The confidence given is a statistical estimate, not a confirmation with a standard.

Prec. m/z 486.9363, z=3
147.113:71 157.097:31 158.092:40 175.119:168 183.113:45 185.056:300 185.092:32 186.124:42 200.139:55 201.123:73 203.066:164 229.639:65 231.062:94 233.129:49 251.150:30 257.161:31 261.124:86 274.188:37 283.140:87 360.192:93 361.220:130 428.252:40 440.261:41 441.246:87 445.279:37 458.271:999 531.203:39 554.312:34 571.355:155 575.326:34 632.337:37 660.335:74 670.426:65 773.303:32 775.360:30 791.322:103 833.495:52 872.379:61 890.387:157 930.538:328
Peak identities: 175.119 is y1, 274.188 is y2, 186.124 is y3++, 458.271 is y4, 229.639 is y4++, 632.337 is y6, 930.538 is y9, 158.092 is y1-NH3, 257.161 is y2-NH3, 440.261 is y4-H2O, 441.246 is y4-NH3, 157.097 is int SP-CO, 185.092 is int SP, 200.139 is int KA
Best candidate: ASVSSPVKASSSPVR
Conf.: 90%
PTMs: none; Monoisotopic mass: 1457.7838 Da; Mass error: +2.2 ppm; Share of listed intensity explained: 48%; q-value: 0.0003; Measured neutral mass: 1457.787 Da; Residues whose order the peaks leave open: A1-P6, V7-A9

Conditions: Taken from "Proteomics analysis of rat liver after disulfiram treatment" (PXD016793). The sample is from Rattus norvegicus. Sample details: strain: Sprague-Dawley; material: liver; treatment: disulfiram; dose: 100 mg/kg body weight; medium: standard diet; time: 12 weeks. Peptides were generated by digestion with trypsin. Tandem mass spectra were obtained on Q Exactive by means of HCD fragmentation.